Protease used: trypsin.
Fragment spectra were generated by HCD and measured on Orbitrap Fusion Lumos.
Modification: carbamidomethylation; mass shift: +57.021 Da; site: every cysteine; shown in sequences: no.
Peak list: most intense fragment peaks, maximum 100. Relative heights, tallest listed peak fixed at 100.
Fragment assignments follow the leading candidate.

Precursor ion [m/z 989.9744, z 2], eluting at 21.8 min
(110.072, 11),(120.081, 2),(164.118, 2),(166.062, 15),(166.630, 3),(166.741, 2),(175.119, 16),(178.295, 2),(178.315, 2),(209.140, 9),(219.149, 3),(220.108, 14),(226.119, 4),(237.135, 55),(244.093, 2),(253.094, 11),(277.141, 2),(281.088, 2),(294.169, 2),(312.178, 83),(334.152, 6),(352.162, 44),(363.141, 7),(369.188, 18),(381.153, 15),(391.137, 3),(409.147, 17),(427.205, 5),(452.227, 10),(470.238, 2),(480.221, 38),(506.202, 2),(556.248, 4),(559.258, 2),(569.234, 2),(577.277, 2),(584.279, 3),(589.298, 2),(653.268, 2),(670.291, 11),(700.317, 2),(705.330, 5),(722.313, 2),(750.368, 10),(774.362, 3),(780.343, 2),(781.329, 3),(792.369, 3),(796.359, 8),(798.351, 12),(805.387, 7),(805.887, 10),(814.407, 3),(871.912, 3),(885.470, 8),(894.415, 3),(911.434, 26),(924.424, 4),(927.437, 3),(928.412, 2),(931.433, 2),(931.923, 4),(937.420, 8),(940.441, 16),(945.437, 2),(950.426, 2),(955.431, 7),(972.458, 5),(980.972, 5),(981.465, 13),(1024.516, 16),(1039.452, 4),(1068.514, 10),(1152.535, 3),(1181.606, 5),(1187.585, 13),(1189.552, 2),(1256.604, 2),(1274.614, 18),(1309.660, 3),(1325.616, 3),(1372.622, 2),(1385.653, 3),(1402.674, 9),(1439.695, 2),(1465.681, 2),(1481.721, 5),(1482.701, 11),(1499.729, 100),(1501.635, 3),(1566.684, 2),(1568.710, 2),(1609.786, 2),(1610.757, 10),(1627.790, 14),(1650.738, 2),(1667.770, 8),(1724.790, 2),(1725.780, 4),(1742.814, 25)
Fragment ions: 175.12 y1 +R, 312.18 y2 +H, 427.21 y3 +D, 556.25 y4 +E, 670.29 y5 +N, 798.35 y6 +Q, 911.43 y7 +L, 1024.52 y8 +I, 1187.59 y9 +Y, 1274.61 y10 +S, 1402.67 y11 +Q, 1499.73 y12 +P, 750.37 y12++, 1627.79 y13 +Q, 1742.81 y14 +D, 871.91 y14++, 940.44 y15++ +H, 237.14 b2 +VH, 352.16 b3 +D, 480.22 b4 +Q, 577.28 b5 +P, 705.33 b6 +Q, 792.37 b7 +S, 955.43 b8 +Y, 1068.51 b9 +I, 1181.61 b10 +L, 1309.66 b11 +Q, 1667.77 b14 +NED, 294.17 y2-H2O, 653.27 y5-NH3, 780.34 y6-H2O, 781.33 y6-NH3, 894.42 y7-NH3, 1256.60 y10-H2O, 1385.65 y11-NH3, 1481.72 y12-H2O, 1482.70 y12-NH3, 1609.79 y13-H2O, 1610.76 y13-NH3, 805.39 y13-H2O++, 805.89 y13-NH3++, 1724.79 y14-H2O, 1725.78 y14-NH3, 931.43 y15-H2O++, 931.92 y15-NH3++, 334.15 b3-H2O, 559.26 b5-H2O, 774.36 b7-H2O, 937.42 b8-H2O, 1650.74 b14-NH3, 209.14 a2, 452.23 a4, 927.44 a8, 980.97 precursor-H2O++, 981.47 precursor-NH3++, 226.12 QP internal, 244.09 DQ internal, 253.09 HD internal, 381.15 HDQ internal, 589.30 PQSYI internal, 110.07 immonium H
Potential peptides:
* VHDQPQSYILQNEDHR [confident, 99%]
Modifications: none; Theoretical neutral mass: 1977.9293 Da; Intensity explained: 82%; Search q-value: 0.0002; Observed mass: 1977.934 Da; Residues the ladder does not order: none